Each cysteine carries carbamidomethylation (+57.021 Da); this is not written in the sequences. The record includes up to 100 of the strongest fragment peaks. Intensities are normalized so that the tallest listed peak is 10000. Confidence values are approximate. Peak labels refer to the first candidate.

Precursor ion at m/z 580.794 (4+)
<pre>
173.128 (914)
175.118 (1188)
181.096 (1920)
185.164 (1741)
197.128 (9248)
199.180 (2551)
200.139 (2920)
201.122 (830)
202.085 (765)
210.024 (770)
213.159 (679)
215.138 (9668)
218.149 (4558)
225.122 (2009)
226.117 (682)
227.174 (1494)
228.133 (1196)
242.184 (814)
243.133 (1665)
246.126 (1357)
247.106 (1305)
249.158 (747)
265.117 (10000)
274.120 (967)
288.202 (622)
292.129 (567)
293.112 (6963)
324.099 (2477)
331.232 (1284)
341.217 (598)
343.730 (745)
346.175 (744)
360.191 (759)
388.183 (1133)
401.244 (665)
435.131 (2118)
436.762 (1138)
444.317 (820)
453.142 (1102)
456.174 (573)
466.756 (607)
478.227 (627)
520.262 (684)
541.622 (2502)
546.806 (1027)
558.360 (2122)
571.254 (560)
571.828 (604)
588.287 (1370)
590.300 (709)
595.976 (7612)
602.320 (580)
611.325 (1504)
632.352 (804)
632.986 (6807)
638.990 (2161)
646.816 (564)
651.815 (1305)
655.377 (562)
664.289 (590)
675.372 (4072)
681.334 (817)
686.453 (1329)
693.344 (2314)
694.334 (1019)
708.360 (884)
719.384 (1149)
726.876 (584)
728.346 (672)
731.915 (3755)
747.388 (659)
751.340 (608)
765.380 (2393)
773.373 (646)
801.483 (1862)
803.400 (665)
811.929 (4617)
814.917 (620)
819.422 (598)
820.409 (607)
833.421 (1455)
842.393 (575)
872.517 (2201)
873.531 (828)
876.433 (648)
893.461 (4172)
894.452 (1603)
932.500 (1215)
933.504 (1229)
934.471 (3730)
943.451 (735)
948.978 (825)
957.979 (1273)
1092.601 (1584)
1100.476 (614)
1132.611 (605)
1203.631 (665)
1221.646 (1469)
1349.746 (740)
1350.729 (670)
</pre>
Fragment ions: y2 at 218.149 | y3 at 331.232 | y4 at 444.317 | y5 at 558.360 | y6 at 686.453 | y6^2+ at 343.730 | y7 at 801.483 | y7^2+ at 401.244 | y8 at 872.517 | y8^2+ at 436.762 | y10 at 1092.601 | y10^2+ at 546.806 | y11 at 1221.646 | y11^2+ at 611.325 | y12 at 1349.746 | y12^2+ at 675.372 | y13^2+ at 731.915 | y14^2+ at 811.929 | y14^3+ at 541.622 | y15^2+ at 893.461 | y15^3+ at 595.976 | y16^2+ at 957.979 | y16^3+ at 638.990 | y17^3+ at 693.344 | y17^4+ at 520.262 | b2 at 243.133 | y2-H2O at 200.139 | y2-NH3 at 201.122 | y11-H2O at 1203.631 | y11-H2O^2+ at 602.320 | y16-H2O^2+ at 948.978 | b2-H2O at 225.122 | b3-H2O at 388.183 | b12-H2O^2+ at 751.340 | a2 at 215.138 | internal LI-CO at 199.180 | internal LI at 227.174 | internal NL at 228.133 | internal IK at 242.184 | internal CI-CO at 246.126 | internal YE-CO at 265.117 | internal CI at 274.120 | internal GYA at 292.129 | internal YE at 293.112 | internal YC at 324.099 | internal NLI at 341.217 | internal EYC-H2O at 435.131 | internal EYC at 453.142 | internal YEY at 456.174 | internal KEGY at 478.227 | y8 isotope at 873.531 | y12 isotope at 1350.729
First choice: ELYEYCIKEGYADKNLIAK (0.99)
Theoretical neutral mass: 2319.1457 Da
Organism: Mus musculus
Stretches of unproven order: E1-L2, G10-Y11, A18-K19

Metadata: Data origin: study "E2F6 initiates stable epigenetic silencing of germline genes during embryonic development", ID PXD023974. The sample comes from Mus musculus. Recorded on Q Exactive Plus.